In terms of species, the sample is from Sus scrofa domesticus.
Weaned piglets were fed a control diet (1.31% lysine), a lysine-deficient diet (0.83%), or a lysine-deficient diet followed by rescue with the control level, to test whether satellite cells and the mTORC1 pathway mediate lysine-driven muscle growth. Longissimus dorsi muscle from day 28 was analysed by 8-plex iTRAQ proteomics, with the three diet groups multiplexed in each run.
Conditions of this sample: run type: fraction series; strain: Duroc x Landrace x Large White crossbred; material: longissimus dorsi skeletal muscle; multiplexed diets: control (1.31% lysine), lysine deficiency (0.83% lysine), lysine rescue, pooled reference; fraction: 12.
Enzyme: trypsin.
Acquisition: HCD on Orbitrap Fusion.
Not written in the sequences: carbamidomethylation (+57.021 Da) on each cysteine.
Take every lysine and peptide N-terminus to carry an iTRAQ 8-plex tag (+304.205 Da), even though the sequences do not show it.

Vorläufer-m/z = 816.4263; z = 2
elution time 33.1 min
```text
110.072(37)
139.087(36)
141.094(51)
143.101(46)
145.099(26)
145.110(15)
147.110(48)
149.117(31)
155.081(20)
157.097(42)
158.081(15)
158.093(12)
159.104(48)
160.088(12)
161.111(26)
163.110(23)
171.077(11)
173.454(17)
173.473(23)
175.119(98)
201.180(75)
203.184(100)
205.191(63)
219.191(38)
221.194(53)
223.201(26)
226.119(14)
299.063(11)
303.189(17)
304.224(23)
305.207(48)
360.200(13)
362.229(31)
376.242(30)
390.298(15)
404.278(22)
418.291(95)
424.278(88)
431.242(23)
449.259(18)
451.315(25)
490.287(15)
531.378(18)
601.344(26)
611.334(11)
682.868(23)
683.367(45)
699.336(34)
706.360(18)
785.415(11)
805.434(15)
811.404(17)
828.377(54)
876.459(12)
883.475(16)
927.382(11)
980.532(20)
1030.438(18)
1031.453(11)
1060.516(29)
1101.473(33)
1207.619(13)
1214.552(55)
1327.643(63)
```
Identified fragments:
110.072,imm H
158.093,y1-NH3
175.119,y1
390.298,a1
418.291,b1
531.378,b2
699.336,y5
828.377,y6
1030.438,y8
1101.473,y9
1214.552,y10
1327.643,b9-NH3
Interpretation: LLASDEHCNLR (0.99)
Mods: only the fixed ones; Calculated monoisotopic mass: 1630.8404 Da; Error: -1.4 ppm; Bonds covered: 6 of 10; Residues the ladder does not order: S4-D5, H7-L10